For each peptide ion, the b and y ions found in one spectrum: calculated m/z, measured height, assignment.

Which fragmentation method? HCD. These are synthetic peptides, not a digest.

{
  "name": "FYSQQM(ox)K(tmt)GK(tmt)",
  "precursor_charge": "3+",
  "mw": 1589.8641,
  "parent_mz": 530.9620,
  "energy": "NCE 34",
  "peak_list": {"311.139": [30, "b2"], "376.276": [16, "y1"], "395.781": [46, "y3++"], "398.171": [7, "b3"], "433.297": [34, "y2"], "469.299": [49, "y4++"], "533.328": [59, "y5++"], "597.357": [18, "y6++"], "640.873": [100, "y7++"], "722.405": [11, "y8++"]}
}

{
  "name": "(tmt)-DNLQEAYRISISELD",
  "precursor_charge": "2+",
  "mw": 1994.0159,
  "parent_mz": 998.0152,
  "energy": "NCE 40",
  "peak_list": {"134.045": [9, "y1"], "247.129": [28, "y2"], "345.197": [100, "b1"], "459.240": [92, "b2"], "572.324": [66, "b3"], "610.317": [34, "b8++"], "700.383": [64, "b4"], "710.375": [19, "b10++"], "810.433": [22, "b12++"], "829.425": [83, "b5"], "874.954": [30, "b13++"], "900.462": [81, "b6"], "932.505": [9, "y8"], "1063.526": [19, "b7"], "1166.605": [27, "y10"], "1295.648": [15, "y11"], "1423.706": [11, "y12"], "1536.790": [14, "y13"], "1650.833": [14, "y14"]}
}

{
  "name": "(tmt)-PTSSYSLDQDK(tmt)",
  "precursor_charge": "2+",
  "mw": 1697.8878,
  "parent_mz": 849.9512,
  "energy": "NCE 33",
  "peak_list": {"327.223": [2, "b1"], "376.276": [100, "y1"], "428.271": [15, "b2"], "491.303": [10, "y2"], "515.303": [12, "b3"], "602.335": [19, "b4"], "619.361": [47, "y3"], "734.388": [11, "y4"], "765.398": [10, "b5"], "847.472": [6, "y5"], "852.430": [10, "b6"], "934.504": [9, "y6"], "965.514": [5, "b7"], "1080.541": [26, "b8"], "1097.568": [6, "y7"], "1184.600": [5, "y8"], "1208.600": [3, "b9"], "1271.632": [5, "y9"], "1323.627": [18, "b10"], "1372.679": [2, "y10"]}
}

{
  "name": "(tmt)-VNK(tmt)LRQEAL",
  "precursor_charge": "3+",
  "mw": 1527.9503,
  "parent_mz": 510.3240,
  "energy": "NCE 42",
  "peak_list": {"132.102": [37, "y1"], "203.139": [18, "y2"], "329.239": [29, "b1"], "400.773": [100, "b3++"], "443.282": [21, "b2"], "457.315": [69, "b4++"], "460.240": [2, "y4"], "535.366": [28, "b5++"], "543.845": [5, "y7++"], "600.867": [24, "y8++"], "616.341": [9, "y5"], "663.917": [8, "b7++"], "729.425": [8, "y6"]}
}

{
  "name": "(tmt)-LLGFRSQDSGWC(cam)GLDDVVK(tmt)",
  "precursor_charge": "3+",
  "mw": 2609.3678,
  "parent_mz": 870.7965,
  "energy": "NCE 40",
  "peak_list": {"343.254": [52, "b1"], "376.276": [100, "y1"], "408.768": [8, "b5++"], "456.338": [16, "b2"], "475.344": [43, "y2"], "513.360": [11, "b3"], "516.314": [5, "b7++"], "573.827": [49, "b8++"], "574.413": [36, "y3"], "617.343": [4, "b9++"], "645.854": [7, "b10++"], "660.428": [14, "b4"], "689.440": [32, "y4"], "738.893": [7, "b11++"], "804.466": [23, "y5"], "816.529": [3, "b5"], "818.909": [11, "b12++"], "847.420": [19, "b13++"], "917.551": [12, "y6"], "961.475": [15, "b15++"], "974.572": [20, "y7"], "1018.989": [45, "b16++"], "1078.026": [6, "y17++"], "1118.057": [3, "b18++"], "1134.603": [17, "y8"], "1146.647": [24, "b8"], "1290.700": [8, "b10"], "1464.735": [7, "y11"], "1476.780": [6, "b11"]}
}

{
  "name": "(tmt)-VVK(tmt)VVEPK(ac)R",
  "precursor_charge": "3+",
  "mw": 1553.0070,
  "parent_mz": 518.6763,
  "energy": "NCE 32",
  "peak_list": {"175.119": [44, "y1"], "329.239": [10, "b1"], "393.286": [8, "b3++"], "428.307": [4, "b2"], "442.277": [34, "y3"], "442.820": [16, "b4++"], "492.355": [21, "b5++"], "556.876": [100, "b6++"], "563.861": [8, "y7++"], "571.320": [4, "y4"], "605.402": [6, "b7++"], "613.395": [19, "y8++"], "670.388": [5, "y5"], "690.455": [21, "b8++"], "769.457": [3, "y6"]}
}

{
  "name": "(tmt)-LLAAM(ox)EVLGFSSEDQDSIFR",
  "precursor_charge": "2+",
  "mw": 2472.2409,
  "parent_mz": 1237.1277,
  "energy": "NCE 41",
  "peak_list": {"175.119": [34, "y1"], "322.187": [9, "y2"], "343.254": [100, "b1"], "435.271": [6, "y3"], "456.338": [80, "b2"], "522.303": [90, "y4"], "527.375": [70, "b3"], "598.413": [40, "b4"], "637.330": [4, "y5"], "745.448": [4, "b5"], "765.389": [46, "y6"], "874.491": [7, "b6"], "880.416": [7, "y7"], "973.559": [4, "b7"], "1009.458": [6, "y8"], "1096.491": [3, "y9"], "1183.523": [4, "y10"], "1387.612": [8, "y12"], "1500.697": [5, "y13"]}
}

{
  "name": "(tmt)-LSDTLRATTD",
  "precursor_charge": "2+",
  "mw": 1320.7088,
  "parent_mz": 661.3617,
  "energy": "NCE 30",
  "peak_list": {"134.045": [2, "y1"], "235.092": [21, "y2"], "336.140": [5, "y3"], "343.254": [33, "b1"], "407.177": [2, "y4"], "430.286": [8, "b2"], "458.277": [50, "b6++"], "493.795": [12, "b7++"], "544.319": [21, "b8++"], "545.313": [100, "b3"], "563.278": [3, "y5"], "594.843": [58, "b9++"], "646.361": [23, "b4"], "676.362": [5, "y6"], "759.445": [11, "b5"], "777.410": [67, "y7"], "892.437": [5, "y8"], "979.469": [22, "y9"]}
}

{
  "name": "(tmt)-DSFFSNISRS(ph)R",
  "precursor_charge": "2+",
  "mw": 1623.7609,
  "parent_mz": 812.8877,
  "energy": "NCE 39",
  "peak_list": {"175.119": [52, "y1"], "345.197": [100, "b1"], "432.229": [48, "b2"], "579.298": [57, "b3"], "642.333": [27, "b9++"], "726.366": [42, "b4"], "813.398": [52, "b5"], "927.441": [59, "b6"], "1040.525": [19, "b7"], "1127.557": [15, "b8"]}
}

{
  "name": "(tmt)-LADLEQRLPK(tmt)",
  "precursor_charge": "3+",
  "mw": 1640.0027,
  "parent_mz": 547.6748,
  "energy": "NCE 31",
  "peak_list": {"237.168": [8, "y2++"], "343.254": [8, "b1"], "376.276": [5, "y1"], "414.291": [2, "b2"], "435.790": [95, "y5++"], "473.328": [38, "y2"], "528.306": [22, "b7++"], "529.318": [62, "b3"], "556.853": [100, "y7++"], "584.848": [5, "b8++"], "586.413": [10, "y3"], "614.367": [2, "y8++"], "642.402": [15, "b4"], "649.885": [12, "y9++"], "771.445": [45, "b5"]}
}

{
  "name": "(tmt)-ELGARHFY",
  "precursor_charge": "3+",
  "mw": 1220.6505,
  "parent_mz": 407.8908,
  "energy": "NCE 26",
  "peak_list": {"182.081": [20, "y1"], "329.150": [12, "y2"], "359.213": [11, "b1"], "375.688": [1, "y6++"], "378.732": [41, "b5++"], "432.230": [2, "y7++"], "447.261": [100, "b6++"], "466.208": [1, "y3"], "472.297": [5, "b2"], "520.796": [36, "b7++"], "529.318": [5, "b3"], "600.355": [5, "b4"], "622.310": [1, "y4"], "693.347": [2, "y5"], "750.368": [4, "y6"], "756.457": [17, "b5"], "863.452": [2, "y7"]}
}